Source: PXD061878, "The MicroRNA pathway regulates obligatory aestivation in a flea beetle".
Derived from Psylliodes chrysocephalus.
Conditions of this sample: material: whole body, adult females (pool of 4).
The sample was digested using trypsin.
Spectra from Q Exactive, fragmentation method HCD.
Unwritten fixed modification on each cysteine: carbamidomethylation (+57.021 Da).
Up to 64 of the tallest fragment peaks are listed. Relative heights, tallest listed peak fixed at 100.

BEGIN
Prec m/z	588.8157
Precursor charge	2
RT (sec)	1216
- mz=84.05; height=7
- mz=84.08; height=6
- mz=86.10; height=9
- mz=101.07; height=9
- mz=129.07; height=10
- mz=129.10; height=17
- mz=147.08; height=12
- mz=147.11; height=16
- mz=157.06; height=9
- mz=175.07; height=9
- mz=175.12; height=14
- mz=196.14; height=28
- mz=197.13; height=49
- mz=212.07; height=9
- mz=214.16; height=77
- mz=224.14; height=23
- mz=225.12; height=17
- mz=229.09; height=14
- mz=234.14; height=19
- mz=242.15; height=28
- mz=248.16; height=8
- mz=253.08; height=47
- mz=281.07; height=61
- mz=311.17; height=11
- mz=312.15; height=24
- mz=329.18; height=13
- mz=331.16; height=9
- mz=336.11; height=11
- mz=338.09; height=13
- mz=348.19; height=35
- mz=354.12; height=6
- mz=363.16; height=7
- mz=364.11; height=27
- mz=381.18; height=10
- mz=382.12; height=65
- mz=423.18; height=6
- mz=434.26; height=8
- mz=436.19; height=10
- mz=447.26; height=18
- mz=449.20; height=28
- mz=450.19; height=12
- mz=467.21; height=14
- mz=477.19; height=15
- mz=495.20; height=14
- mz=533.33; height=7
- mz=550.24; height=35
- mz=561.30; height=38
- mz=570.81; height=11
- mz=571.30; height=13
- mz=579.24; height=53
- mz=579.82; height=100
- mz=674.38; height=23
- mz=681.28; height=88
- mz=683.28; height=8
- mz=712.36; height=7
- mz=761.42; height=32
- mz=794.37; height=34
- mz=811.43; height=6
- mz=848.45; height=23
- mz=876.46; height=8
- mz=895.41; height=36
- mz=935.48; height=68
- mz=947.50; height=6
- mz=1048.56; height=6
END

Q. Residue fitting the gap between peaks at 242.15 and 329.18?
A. They sit 87.03 apart, and that matches serine (S) (residue mass 87.03).

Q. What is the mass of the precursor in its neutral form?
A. The expression (m/z − 1.00728) × 2 evaluates to 1175.617 Da.

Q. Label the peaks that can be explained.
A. 84.05 [imm(Q-17)], 84.08 [imm(K-17)], 86.10 [imm(L/I)], 101.07 [a1], 129.10 [y1-18], 147.08 [int(SS-28)], 147.11 [y1], 157.06 [int(SS-18)], 175.07 [int(SS)], 214.16 [a2], 224.14 [b2-18], 225.12 [b2-17], 234.14 [y2], 242.15 [b2], 311.17 [b3-18], 312.15 [b3-17], 329.18 [b3], 331.16 [y3-17], 348.19 [y3], 447.26 [y4], 561.30 [y5], 674.38 [y6], 712.36 [b7-18], 761.42 [y7], 811.43 [b8-18], 848.45 [y8], 935.48 [y9], 1048.56 [y10]

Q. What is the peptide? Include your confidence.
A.
1. QLSSSLNVNSK (0.99)

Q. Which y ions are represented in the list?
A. y1, y2, y3, y4, y5, y6, y7, y8, y9 and y10.